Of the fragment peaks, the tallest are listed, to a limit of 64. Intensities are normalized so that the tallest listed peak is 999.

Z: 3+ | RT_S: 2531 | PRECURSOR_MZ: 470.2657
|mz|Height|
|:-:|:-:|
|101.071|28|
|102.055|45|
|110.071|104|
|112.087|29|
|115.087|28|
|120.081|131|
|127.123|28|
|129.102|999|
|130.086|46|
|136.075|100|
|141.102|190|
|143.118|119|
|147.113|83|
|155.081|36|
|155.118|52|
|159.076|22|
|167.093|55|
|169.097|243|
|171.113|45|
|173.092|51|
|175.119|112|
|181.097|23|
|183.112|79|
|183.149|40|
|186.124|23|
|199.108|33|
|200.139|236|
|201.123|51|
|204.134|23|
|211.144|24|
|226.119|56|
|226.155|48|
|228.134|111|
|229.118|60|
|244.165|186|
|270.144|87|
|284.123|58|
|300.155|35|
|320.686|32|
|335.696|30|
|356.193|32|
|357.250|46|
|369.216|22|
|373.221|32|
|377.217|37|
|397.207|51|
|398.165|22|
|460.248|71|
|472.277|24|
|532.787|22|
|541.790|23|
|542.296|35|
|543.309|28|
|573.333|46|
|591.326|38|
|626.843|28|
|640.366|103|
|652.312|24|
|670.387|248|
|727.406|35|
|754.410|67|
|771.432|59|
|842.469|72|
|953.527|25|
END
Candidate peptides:
1) [Carbamidomethyl]-VAVEAKNPADLPK [high]
Chemical formula: C62H105N17O20; Explained intensity: 64%; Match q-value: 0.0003; Protein match: Elongation factor 2 (Eef2, P58252); Residues: 507-519; Taxon: Mus musculus
Ions assigned:
147.113 → y1
244.165 → y2
357.250 → y3
472.277 → y4
543.309 → y5
640.366 → y6
320.686 → y6^2
754.410 → y7
953.527 → y9
541.790 → y10^2
591.326 → y11^2
626.843 → y12^2
228.134 → b2
130.086 → y1-NH3
226.155 → y2-H2O
532.787 → y10-H2O^2
460.248 → b9-H2O^2
129.102 → a1
200.139 → a2
141.102 → int. PA-CO
143.118 → int. AV-CO
169.097 → int. PA
171.113 → int. AV
183.149 → int. LP-CO
201.123 → int. VE-CO
211.144 → int. LP
229.118 → int. VE
284.123 → int. PAD
300.155 → int. AVE
397.207 → int. PADL
398.165 → int. NPAD
102.055 → immonium E

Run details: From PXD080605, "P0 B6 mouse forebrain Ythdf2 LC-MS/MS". Source species: Mus musculus. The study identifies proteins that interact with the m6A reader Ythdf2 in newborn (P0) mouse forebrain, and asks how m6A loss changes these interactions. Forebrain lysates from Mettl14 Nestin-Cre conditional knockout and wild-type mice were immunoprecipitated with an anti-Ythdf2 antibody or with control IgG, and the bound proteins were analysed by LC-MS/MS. Sample conditions: strain: C57BL/6; material: forebrain; time: postnatal day 0; genotype: wild type; treatment: Ythdf2 antibody pull-down; extract: co-immunoprecipitation, in-gel digest. Cleaved with trypsin. Spectra were recorded on Q Exactive Plus using HCD fragmentation.